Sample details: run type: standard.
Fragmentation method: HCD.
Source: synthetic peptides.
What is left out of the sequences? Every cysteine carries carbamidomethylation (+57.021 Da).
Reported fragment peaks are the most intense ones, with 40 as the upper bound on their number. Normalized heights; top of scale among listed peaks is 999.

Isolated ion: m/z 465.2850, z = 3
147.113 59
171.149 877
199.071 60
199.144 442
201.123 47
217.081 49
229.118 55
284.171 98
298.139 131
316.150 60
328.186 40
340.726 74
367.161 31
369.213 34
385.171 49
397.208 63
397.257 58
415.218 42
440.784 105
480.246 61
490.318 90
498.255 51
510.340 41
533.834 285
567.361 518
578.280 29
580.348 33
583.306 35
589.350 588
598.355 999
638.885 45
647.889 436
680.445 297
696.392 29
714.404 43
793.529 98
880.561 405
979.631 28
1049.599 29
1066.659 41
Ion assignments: y1 +K = 147.113; y2 +H = 284.171; y3 +I = 397.257; y4 +L = 510.340; y5 +G = 567.361; y6 +L = 680.445; y6++ = 340.726; y7 +L = 793.529; y8 +S = 880.561; y8++ = 440.784; y9 +V = 979.631; y9++ = 490.318; y10 +S = 1066.659; y10++ = 533.834; y11++ +E = 598.355; y12++ +V = 647.889; b2 +VV = 199.144; b3 +E = 328.186; b4 +S = 415.218; b7 +VSL = 714.404; y11-H2O++ = 589.350; y12-H2O++ = 638.885; b4-H2O = 397.208; b6-H2O = 583.306; b7-H2O = 696.392; a2 = 171.149; int. ES-H2O = 199.071; int. SL = 201.123; int. ES = 217.081; int. VE = 229.118; int. VES-H2O = 298.139; int. VES = 316.150
Best match: VVESVSLLGLIHK - very high, 99%
Elemental formula: C64H112N16O18; Calculated mass: 1392.8341 Da; Precursor error: -0.6 ppm; Backbone bonds with an ion: 12 of 12; Precursor neutral mass: 1392.833 Da